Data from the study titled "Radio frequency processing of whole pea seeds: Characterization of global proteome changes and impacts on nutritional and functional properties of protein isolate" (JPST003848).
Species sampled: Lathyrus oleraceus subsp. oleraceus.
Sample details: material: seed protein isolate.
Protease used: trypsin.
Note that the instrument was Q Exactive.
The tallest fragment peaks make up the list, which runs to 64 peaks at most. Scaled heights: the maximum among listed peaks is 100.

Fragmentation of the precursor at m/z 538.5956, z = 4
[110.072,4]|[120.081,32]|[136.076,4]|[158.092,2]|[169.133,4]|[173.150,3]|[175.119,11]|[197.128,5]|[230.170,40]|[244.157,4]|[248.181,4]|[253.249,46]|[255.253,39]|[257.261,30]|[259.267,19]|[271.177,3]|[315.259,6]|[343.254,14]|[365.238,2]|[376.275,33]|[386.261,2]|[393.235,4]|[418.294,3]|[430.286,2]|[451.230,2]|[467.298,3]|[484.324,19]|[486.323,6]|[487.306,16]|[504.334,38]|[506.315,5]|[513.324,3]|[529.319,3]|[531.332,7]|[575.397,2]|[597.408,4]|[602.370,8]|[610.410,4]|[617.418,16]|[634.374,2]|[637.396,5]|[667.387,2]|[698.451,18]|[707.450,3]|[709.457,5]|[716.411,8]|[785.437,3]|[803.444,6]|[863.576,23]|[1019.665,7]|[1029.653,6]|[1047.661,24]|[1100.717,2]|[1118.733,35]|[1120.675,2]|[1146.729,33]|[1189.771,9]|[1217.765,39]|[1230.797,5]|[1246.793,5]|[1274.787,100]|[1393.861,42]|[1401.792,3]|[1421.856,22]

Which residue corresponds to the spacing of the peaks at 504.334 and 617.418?
The gap amounts to 113.084; the matching residue is leucine or isoleucine (L/I) at residue mass 113.084.

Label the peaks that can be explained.
- 376.275: y1 +K[+229.1629]
- 504.334: y2 +Q
- 617.418: y3 +L
- 393.235: b1 +[+229.1629]-Y
- 506.315: b2 +L
- 863.576: b3 +K[+229.1629]
- 1047.661: b5 +PS
- 1146.729: b6 +V
- 1217.765: b7 +A
- 1274.787: b8 +G
- 1421.856: b9 +F
- 486.323: y2-H2O
- 487.306: y2-NH3
- 244.157: y2-NH3++
- 1029.653: b5-H2O
- 365.238: a1
- 1019.665: a5
- 1118.733: a6
- 1189.771: a7
- 1246.793: a8
- 1393.861: a9
- 120.081: imm. F
- 136.076: imm. Y
- 230.170: cleaved tag

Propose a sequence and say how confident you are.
{"[+229.1629]-YLK[+229.1629]PSVAGFLLQK[+229.1629]": "near certain, 99%"}
Likely also present: [+229.1629]-ISTANSLTLPVLR, 3+, precursor 538.67. Ions: y1 175.119, b2 430.286, y4 484.324, b3 531.332, y5 597.408, b4 602.370, b5 716.411, b6 803.444